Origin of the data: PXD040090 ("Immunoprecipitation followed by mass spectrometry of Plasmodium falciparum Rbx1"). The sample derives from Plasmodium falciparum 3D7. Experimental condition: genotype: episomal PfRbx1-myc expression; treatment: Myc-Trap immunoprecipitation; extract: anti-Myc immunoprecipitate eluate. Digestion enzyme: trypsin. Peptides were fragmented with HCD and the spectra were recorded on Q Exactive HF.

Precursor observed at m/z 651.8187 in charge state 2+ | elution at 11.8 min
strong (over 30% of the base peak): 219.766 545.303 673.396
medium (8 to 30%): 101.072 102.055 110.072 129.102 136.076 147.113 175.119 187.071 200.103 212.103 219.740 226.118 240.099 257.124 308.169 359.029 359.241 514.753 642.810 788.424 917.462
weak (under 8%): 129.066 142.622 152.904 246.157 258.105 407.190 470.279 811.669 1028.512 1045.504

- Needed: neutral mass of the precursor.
  In daltons, 1301.623, from (m/z − 1.00728) × 2.

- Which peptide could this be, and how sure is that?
  EGAQEDKGEIAR, confident, 99%

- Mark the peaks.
  101.07: imm(Q); 102.06: a1; 129.07: internal GA; 175.12: y1; 187.07: b2; 200.10: internal AQ; 240.10: b3-H2O; 246.16: y2; 257.12: internal GAQ; 258.11: b3; 359.24: y3; 470.28: y4-H2O; 514.75: y9-NH3++; 545.30: y5; 642.81: prec-H2O++; 673.40: y6; 788.42: y7; 917.46: y8; 1028.51: y9-NH3